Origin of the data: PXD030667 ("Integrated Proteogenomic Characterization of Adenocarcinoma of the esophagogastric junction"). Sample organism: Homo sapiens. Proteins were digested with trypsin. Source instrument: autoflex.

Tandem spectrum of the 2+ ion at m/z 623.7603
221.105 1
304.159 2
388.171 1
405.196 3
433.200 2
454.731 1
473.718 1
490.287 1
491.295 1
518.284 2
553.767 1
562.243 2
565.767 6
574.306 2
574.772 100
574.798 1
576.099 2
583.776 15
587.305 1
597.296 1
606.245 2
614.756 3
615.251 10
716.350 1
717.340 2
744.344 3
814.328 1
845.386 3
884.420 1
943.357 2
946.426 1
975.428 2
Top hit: (-17.03)-QHRLS(+79.97)EEER
P(correct): 99%
Modified residues: cyclisation to pyroglutamate on the N-terminus and phosphorylation on S5
Mass error: -6.3 ppm
Explained intensity: 78%
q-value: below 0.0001
Taxon: Homo sapiens
Neutral mass: 1245.506 Da
Order not fixed by the main ion series: Q1-R3, E8-R9
Ions assigned: a2 221.105 | y2 304.159 | b3-NH3 388.171 | b3 405.196 | y3 433.200 | a4 490.287 | b4 518.284 | y4 562.243 | precursor-H3PO4++ 574.772 | b5-H3PO4 587.305 | precursor-H2O++ 614.756 | precursor-NH3++ 615.251 | b6-H3PO4 716.350 | y6-H3PO4 744.344 | b6 814.328 | b7-H3PO4 845.386 | b7 943.357